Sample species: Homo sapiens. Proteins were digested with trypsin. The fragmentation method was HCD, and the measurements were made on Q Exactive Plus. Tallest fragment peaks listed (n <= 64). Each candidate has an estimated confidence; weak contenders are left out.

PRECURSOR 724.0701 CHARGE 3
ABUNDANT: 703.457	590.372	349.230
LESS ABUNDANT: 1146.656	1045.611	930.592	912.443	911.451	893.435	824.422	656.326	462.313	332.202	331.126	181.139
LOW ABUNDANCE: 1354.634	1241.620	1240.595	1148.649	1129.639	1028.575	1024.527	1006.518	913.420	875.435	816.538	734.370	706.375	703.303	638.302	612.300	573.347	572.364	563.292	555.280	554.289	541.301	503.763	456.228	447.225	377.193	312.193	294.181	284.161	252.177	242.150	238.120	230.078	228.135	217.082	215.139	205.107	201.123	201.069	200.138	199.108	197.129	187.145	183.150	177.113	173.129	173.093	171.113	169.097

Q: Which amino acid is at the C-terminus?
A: R = arginine.

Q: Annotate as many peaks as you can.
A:
- y1, 181.14
- y2, 252.18
- y3, 349.23
- y4, 462.31
- y5, 590.37
- y6, 703.46
- y7, 816.54
- y8, 930.59
- y9, 1045.61
- y10, 1146.66
- b2, 199.11
- b3, 312.19
- b5, 541.30
- b6, 656.33
- b8, 824.42
- b9, 911.45
- b10, 1024.53
- b12, 1240.60
- b13, 1354.63
- y3-NH3, 332.20
- y5-NH3, 573.35
- y9-NH3, 1028.58
- y10-NH3, 1129.64
- b3-H2O, 294.18
- b9-H2O, 893.44
- b10-H2O, 1006.52
- a2, 171.11
- internal PA, 169.10
- internal SI-CO, 173.13
- internal LT-CO, 187.15
- internal LT-H2O, 197.13
- internal NL-CO, 200.14
- internal SI, 201.12
- internal LT, 215.14
- internal TD, 217.08
- internal NL, 228.14
- internal DN, 230.08
- internal LQ, 242.15
- internal TDN, 331.13
- internal PLTQD, 555.28

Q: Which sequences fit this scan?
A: TPLTQDPASITDNLLQLPAR[Label:13C(6)], high

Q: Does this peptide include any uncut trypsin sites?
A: It has none.

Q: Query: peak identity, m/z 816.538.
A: The ion y7 accounts for m/z 816.538: the last 7 residues (LLQLPAR), charge 1+.

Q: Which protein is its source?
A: Splicing factor ESS-2 homolog (ESS2, Q96DF8), residues 450 to 469.

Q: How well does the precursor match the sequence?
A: The calculated m/z comes out at 724.0652, for an error of +6.8 ppm.